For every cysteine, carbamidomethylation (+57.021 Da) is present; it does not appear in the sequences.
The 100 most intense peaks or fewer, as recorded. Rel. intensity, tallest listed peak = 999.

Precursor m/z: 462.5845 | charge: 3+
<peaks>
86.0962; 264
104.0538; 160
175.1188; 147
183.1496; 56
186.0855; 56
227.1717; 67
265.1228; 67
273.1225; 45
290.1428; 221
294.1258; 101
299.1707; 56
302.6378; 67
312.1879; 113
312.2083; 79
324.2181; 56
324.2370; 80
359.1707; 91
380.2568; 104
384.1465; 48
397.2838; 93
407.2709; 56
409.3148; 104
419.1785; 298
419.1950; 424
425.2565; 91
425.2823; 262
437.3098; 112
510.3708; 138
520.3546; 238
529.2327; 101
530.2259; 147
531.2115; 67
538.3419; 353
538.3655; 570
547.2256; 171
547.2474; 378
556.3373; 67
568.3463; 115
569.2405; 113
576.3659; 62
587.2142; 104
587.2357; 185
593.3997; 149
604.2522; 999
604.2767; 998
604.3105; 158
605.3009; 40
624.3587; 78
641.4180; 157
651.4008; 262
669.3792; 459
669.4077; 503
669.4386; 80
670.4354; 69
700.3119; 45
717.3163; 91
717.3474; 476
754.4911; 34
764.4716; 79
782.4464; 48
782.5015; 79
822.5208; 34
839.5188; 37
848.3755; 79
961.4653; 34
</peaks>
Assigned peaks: 86.0962 [imm L/I]; 104.0538 [imm M]; 175.1188 [y1]; 186.0855 [internal GQ]; 265.1228 [y4-18^2]; 273.1225 [y2-17]; 290.1428 [y2]; 294.1258 [y5-17^2]; 299.1707 [internal LGQ]; 302.6378 [y5^2]; 312.1879 [b3]; 397.2838 [a4]; 407.2709 [b4-18]; 419.1950 [y3]; 425.2823 [b4]; 437.3098 [internal PLLL]; 520.3546 [b5-18]; 529.2327 [y4-18]; 530.2259 [y4-17]; 538.3655 [b5]; 547.2474 [y4]; 587.2357 [y5-17]; 604.2767 [y5]; 651.4008 [b6-18]; 669.4077 [b6]; 717.3474 [y6]; 764.4716 [b7-18]; 839.5188 [b8]; 961.4653 [y8]
Plausible peptides:
  TPLLLMLGQEDR: very high, 99%
Matched intensity: 56%
Cleavages seen: 9 of 11
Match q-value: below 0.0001
Protein: Acylamino-acid-releasing enzyme (APEH, P13798)
Position in protein: 665-676
Measured neutral mass: 1384.732 Da
Stretches of unproven order: T1-L3

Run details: Organism(s): Homo sapiens. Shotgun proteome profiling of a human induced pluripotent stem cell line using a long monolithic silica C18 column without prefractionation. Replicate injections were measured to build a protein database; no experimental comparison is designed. Sample conditions: material: induced pluripotent stem cells; strain: 32R1-P32. Digest: trypsin. Data acquired on TripleTOF 5600.